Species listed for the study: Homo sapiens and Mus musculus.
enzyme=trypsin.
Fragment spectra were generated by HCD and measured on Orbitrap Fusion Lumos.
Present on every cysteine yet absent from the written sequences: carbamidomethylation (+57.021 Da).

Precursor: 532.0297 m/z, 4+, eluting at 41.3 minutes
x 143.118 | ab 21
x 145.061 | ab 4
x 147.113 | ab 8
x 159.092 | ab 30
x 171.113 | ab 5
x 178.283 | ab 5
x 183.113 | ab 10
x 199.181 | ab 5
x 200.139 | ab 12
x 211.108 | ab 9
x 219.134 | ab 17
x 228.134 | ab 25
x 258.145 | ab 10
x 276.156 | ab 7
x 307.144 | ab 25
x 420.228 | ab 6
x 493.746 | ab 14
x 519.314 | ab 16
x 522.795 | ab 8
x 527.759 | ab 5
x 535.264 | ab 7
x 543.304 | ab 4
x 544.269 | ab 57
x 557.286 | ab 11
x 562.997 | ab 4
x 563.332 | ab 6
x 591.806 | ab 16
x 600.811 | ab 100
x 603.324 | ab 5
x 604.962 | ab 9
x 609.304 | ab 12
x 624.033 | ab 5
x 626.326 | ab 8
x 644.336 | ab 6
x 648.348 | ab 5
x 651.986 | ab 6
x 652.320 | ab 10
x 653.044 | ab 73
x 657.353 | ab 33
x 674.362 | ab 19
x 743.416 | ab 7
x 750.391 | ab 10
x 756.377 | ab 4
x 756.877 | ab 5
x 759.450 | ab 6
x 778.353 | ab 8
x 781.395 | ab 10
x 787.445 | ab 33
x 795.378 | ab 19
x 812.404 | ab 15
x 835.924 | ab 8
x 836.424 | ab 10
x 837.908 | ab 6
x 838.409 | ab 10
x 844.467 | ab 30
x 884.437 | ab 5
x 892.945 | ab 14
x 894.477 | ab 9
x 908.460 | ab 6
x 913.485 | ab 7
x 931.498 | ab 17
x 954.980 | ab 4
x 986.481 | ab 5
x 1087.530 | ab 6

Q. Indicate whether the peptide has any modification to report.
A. Modifications to report: none.

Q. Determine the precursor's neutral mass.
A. In daltons, 2124.090, from (m/z − 1.00728) × 4.

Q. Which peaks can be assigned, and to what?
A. 147.113: y1, 159.092: W immonium, 200.139: a2, 211.108: b2-NH3, 228.134: b2, 307.144: y2, 420.228: y3, 493.746: y8++, 535.264: y9-H2O++, 544.269: y9++, 557.286: y4, 591.806: y10-H2O++, 600.811: y10++, 609.304: b6-NH3, 626.326: b6, 648.348: y11-H2O++, 657.353: y11++, 750.391: y12++, 795.378: b7-NH3, 812.404: b7, 835.924: y14++, 836.424: y14++ isotope, 884.437: y15-NH3++, 892.945: y15++, 908.460: b8-NH3, 986.481: y8, 1087.530: y9

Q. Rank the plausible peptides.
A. LNLNGNWLLTASRDHLCK
Confidence: very strong

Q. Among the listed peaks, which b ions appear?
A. b2, b6 and b7.